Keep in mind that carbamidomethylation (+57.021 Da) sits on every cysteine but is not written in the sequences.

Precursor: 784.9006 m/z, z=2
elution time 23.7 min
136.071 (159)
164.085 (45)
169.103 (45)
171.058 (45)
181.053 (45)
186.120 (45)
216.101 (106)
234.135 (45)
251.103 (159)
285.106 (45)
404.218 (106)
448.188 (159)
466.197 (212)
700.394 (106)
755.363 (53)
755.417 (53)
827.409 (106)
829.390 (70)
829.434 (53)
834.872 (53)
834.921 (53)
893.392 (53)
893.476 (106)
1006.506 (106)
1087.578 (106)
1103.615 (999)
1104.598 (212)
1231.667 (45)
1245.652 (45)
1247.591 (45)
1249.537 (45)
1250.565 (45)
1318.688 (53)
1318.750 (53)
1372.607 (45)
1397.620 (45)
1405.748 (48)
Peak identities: 216.101 (internal-SQ), 251.103 (b2), 404.218 (y4), 448.188 (b4-H2O), 466.197 (b4), 893.476 (y8), 1103.615 (y10), 1231.667 (y11), 1318.688 (y12), 1405.748 (y13)
Assignment: YSSQPINYLVEAGK
Estimated confidence: fairly high, 90%
Modified residues: none; Chemical formula: C71H109N17O23; Theoretical neutral mass: 1567.7882 Da; Mass error: -1.0 ppm; Bonds covered: 6 of 13; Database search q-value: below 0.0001; Measured neutral mass: 1567.787 Da; Residues whose order the peaks leave open: P5-I6, N7-V10, E11-K14

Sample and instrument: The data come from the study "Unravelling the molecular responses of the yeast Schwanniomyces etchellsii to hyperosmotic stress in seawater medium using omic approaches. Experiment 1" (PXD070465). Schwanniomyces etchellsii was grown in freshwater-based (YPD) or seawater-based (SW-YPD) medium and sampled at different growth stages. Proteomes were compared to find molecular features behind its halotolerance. Sample conditions: organism: Schwanniomyces etchellsii; strain: CECT 11406; material: yeast cells. Enzymatic digestion was performed using trypsin. Run on TripleTOF 6600+.